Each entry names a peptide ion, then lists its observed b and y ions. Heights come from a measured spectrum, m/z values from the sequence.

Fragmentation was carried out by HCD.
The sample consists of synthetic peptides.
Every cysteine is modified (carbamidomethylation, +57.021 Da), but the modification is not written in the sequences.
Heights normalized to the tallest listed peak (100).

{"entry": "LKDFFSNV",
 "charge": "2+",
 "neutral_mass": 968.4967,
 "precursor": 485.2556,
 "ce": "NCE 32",
 "mz": [118.086,232.129,242.186,319.161,326.179,357.213,369.695,466.230,504.282,651.350,738.382,852.425,856.420],
 "y": [100.0,67.0,58.0,23.0,5.0,52.0,10.0,8.0,50.0,61.0,45.0,48.0,41.0],
 "ann": ["y1+","y2+","b2+","y3+","b5++","b3+","b6++","y4+","b4+","b5+","b6+","b7+","y7+"]}

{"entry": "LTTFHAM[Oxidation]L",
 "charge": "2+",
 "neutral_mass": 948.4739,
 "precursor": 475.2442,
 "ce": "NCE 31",
 "mz": [132.102,215.139,279.137,350.174,368.178,409.697,487.233,634.302,671.351,735.349,818.387,836.397],
 "y": [63.0,52.0,12.0,13.0,10.0,4.0,92.0,29.0,37.0,100.0,17.0,81.0],
 "ann": ["y1+","b2+","y2+","y3+","y6++","b7++","y4+","y5+","b6+","y6+","b7+","y7+"]}

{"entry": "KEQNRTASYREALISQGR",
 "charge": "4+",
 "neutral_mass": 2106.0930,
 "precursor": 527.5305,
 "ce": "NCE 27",
 "mz": [447.231,560.315,574.640,617.326,660.340],
 "y": [10.7,3.6,3.6,35.7,100.0],
 "ann": ["y4+","y5+","y15+++","y16+++","y17+++"]}

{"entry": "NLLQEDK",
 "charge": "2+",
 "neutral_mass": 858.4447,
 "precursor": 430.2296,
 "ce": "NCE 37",
 "mz": [147.113,228.134,262.140,341.218,391.182,519.241,632.325,745.409],
 "y": [62.6,33.7,100.0,8.4,47.0,38.5,81.9,8.4],
 "ann": ["y1+","b2+","y2+","b3+","y3+","y4+","y5+","y6+"]}

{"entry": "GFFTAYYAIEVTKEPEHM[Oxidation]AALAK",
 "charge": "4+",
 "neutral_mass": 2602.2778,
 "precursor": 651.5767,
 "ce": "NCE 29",
 "mz": [147.113,205.097,218.150,331.234,352.166,379.205,402.271,453.213,473.308,492.253,523.936,524.250,561.631,585.310,620.344,620.821,639.664,671.345,694.019,717.698,720.879,751.380,757.403,785.401,800.403,841.943,849.426,877.461,886.445,958.993,983.498,1040.525,1076.043,1112.541,1126.567,1240.635,1341.683],
 "y": [25.0,63.5,14.6,6.2,29.2,10.4,4.2,14.6,6.2,25.0,5.2,9.4,12.5,13.5,9.4,20.8,35.4,44.8,36.5,33.3,50.0,35.4,10.4,100.0,20.8,75.0,3.1,99.0,6.2,74.0,42.7,36.5,29.2,16.7,5.2,6.2,7.3],
 "ann": ["y1+","b2+","y2+","y3+","b3+","y7++","y4+","b4+","y5+","y9++","y14+++","b5+","y15+++","y16+++","y6+","y11++","y17+++","y12++","y18+++","y19+++","y13++","y20+++","y7+","y14++","y21+++","y15++","y22+++","y16++","y8+","y17++","y9+","y18++","y19++","y10+","y20++","y11+","y12+"]}

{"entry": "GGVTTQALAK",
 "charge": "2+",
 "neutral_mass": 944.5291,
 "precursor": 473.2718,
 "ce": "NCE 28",
 "mz": [115.050,147.113,214.119,218.150,315.166,331.234,366.716,402.271,416.250,530.330,631.377,732.425,831.493],
 "y": [2.0,7.0,20.0,11.0,13.0,5.0,8.0,8.0,2.0,14.0,47.0,100.0,4.0],
 "ann": ["b2+","y1+","b3+","y2+","b4+","y3+","y7++","y4+","y8++","y5+","y6+","y7+","y8+"]}